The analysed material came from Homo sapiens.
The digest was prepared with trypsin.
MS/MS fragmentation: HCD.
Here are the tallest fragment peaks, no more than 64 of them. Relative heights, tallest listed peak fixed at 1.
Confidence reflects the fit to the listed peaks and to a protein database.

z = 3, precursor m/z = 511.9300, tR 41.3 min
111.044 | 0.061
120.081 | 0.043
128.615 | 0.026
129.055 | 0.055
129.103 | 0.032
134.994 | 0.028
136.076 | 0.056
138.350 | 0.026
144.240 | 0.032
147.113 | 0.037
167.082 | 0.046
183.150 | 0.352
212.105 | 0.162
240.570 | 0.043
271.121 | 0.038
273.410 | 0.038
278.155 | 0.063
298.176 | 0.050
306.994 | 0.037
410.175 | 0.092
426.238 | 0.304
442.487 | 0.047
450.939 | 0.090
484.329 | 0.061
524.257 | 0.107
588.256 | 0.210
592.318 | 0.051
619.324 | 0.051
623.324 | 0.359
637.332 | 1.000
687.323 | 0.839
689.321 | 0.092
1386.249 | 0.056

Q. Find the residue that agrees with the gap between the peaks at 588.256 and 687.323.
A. The difference is 99.067, which corresponds to valine (V), residue mass 99.068.

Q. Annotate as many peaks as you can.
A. [(147.113, "y1"), (278.155, "y2"), (588.256, "y4"), (687.323, "y5"), (298.176, "b3"), (426.238, "b4"), (637.332, "b6"), (129.103, "y1-H2O"), (524.257, "y4-CH4SO"), (623.324, "y5-CH4SO"), (619.324, "b6-H2O"), (212.105, "PN internal"), (410.175, "VYM[Oxidation] internal"), (136.076, "Imm-Y")]

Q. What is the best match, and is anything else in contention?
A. {"TPVQPNPIVYM[Oxidation]MK": "85%", "something unlisted": "15%"}

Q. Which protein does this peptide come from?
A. NADH dehydrogenase [ubiquinone] 1 beta subcomplex subunit 10 (NDUFB10, O96000), residues 17 to 29.